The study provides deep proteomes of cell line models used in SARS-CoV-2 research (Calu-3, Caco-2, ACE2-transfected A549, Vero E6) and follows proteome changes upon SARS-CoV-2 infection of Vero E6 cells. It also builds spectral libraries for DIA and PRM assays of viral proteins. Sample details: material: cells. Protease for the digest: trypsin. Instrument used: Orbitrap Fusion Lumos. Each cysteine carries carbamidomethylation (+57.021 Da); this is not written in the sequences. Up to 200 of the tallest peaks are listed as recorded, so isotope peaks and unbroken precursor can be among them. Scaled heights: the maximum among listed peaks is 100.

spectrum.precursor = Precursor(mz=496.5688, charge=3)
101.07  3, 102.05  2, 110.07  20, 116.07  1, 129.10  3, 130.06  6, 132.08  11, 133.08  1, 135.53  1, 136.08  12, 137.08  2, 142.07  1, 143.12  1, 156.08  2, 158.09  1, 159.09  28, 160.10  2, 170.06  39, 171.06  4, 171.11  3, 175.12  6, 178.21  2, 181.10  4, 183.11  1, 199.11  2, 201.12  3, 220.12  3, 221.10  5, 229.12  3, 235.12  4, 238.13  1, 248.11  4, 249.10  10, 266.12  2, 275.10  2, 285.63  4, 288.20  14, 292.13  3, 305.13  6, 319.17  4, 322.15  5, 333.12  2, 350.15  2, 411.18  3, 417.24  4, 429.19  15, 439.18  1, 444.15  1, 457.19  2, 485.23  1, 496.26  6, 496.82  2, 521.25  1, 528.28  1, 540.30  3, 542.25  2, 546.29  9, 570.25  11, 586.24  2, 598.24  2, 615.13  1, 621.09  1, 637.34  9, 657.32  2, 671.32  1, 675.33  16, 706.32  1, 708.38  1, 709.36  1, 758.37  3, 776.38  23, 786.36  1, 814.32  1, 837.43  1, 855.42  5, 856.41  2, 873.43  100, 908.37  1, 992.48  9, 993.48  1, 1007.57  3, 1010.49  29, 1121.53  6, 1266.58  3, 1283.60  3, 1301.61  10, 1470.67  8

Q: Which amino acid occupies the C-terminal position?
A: It is arginine (R).

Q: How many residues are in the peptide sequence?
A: 11 amino acid residues.

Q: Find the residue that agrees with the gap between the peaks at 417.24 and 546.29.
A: Gap of 129.05 observed, consistent with residue mass 129.04 for glutamate (E).

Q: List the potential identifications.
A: WYQHPTEEELR, secure

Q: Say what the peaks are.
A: immonium Q 101.07, immonium E 102.05, immonium H 110.07, immonium Y 136.08, immonium Y iso1 137.08, y(1)-NH3 158.09, immonium W 159.09, immonium W iso1 160.10, PT-CO internal 171.11, y(1) 175.12, PT-H2O internal 181.10, PT internal 199.11, HP internal 235.12, QH-CO internal 238.13, QH internal 266.12, y(2) 288.20, YQ internal 292.13, a(2) 322.15, b(2) 350.15, y(3) 417.24, YQH internal 429.19, PTEE internal 457.19, y(4)-H2O 528.28, y(4) 546.29, PTEEE internal 586.24, b(4)-NH3 598.24, y(5)-H2O 657.32, y(5) 675.33, y(6)-H2O 758.37, y(6) 776.38, y(7)-H2O 855.42, y(7)-NH3 856.41, y(7) 873.43, y(8)-H2O 992.48, y(8)-H2O iso1 993.48, y(8) 1010.49, y(9)-NH3 1121.53, y(10)-H2O 1283.60, y(10) 1301.61